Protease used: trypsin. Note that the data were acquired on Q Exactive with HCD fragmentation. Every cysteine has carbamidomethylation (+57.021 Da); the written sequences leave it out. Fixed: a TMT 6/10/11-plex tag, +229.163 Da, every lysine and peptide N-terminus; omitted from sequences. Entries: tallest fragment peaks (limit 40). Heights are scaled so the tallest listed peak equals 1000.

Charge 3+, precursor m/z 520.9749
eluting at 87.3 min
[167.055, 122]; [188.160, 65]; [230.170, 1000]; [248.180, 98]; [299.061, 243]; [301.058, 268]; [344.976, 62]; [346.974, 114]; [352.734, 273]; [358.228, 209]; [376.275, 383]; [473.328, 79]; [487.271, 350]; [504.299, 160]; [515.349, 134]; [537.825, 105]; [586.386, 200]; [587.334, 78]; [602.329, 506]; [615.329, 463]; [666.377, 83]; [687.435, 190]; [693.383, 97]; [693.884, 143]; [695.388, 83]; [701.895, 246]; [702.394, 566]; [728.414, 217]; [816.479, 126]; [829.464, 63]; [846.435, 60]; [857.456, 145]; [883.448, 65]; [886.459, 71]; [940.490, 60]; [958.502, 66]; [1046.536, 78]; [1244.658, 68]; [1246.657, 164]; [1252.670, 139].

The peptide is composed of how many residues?
Length: 9 residues.

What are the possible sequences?
QEQLETARK - near certain

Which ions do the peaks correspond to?
ion	m/z
whole tag	230.170
b3	615.329
y1	376.275
b2	487.271
y4²⁺	352.734
b4	728.414
b1	358.228
y3-NH3	586.386
y4-NH3	687.435
b5	857.456
y2-NH3	515.349
y5-NH3	816.479
y7²⁺	537.825
a3	587.334
b6	958.502
a5	829.464
b6-H2O	940.490

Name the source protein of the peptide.
Glycerol-3-phosphate dehydrogenase, mitochondrial (GPD2, P43304), residues 589 to 597.